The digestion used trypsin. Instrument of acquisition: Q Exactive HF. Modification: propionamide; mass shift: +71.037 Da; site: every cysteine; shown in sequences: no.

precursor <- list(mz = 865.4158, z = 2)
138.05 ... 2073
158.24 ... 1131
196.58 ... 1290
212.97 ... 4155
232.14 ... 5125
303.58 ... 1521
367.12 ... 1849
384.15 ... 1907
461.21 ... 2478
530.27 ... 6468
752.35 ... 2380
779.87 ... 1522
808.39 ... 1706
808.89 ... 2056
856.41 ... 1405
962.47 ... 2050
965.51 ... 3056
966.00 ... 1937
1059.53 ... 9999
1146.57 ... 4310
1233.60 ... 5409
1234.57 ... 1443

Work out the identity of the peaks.
- y2+ +GR, 232.14
- y5+ +GGN(+0.98), 461.21
- y8+ +GPH, 752.35
- y10+ +PL, 962.47
- y11+ +P, 1059.53
- y11++, 530.27
- y12+ +S, 1146.57
- y13+ +S, 1233.60
- y16++ +PDL, 779.87
- y17++ +G, 808.39
- b4+, 384.15
- b4-NH3+, 367.12
- precursor-H2O++, 856.41
- y17++ isotope, 808.89

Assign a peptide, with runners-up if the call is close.
  NGPDLSSPPLGPHGGN(+0.98)GR (prob. 0.99)

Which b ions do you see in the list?
b4.

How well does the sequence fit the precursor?
The error is -0.5 ppm relative to the theoretical m/z of 865.4163.